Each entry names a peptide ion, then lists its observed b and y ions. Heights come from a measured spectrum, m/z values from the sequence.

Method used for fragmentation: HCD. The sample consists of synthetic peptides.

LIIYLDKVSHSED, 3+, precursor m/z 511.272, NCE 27
134.045;15% <y1>
227.175;29% <b2>
244.093;2% <y4^2>
263.087;2% <y2>
340.259;2% <b3>
350.119;4% <y3>
401.190;2% <y7^2>
458.704;1% <y8^2>
487.178;3% <y4>
515.246;10% <y9^2>
574.210;6% <y5>
596.778;30% <y10^2>
653.320;100% <y11^2>
673.279;5% <y6>
709.862;17% <y12^2>
731.434;4% <b6>
801.374;3% <y7>
916.401;9% <y8>
1029.485;13% <y9>
1192.548;5% <y10>

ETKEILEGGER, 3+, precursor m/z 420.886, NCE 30
175.119;20% <y1>
181.095;3% <y3^2>
209.606;4% <y4^2>
304.162;5% <y2>
359.193;3% <b3>
361.183;14% <y3>
418.204;100% <y4>
488.235;10% <b4>
515.780;2% <y9^2>
547.247;85% <y5>
566.304;3% <y10^2>
601.319;14% <b5>
660.331;7% <y6>
714.403;3% <b6>
773.415;2% <y7>
902.458;3% <y8>

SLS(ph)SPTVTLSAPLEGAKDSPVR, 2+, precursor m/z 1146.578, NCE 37
175.119;16% <y1>
201.123;12% <b2>
371.240;10% <y3>
458.272;75% <y4>
573.299;9% <y5>
829.453;34% <y8>
919.505;6% <y18^2>
958.495;12% <y9>
1071.579;6% <y10>
1168.632;100% <y11>
1239.669;39% <y12>
1326.701;65% <y13>
1439.785;32% <y14>
1540.833;47% <y15>

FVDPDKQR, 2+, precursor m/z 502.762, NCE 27
175.119;6% <y1>
247.144;36% <b2>
303.178;2% <y2>
322.180;45% <y5^2>
362.171;36% <b3>
379.693;64% <y6^2>
429.227;19% <y7^2>
431.272;13% <y3>
546.299;4% <y4>
574.251;2% <b5>
643.352;100% <y5>
758.379;83% <y6>
857.448;6% <y7>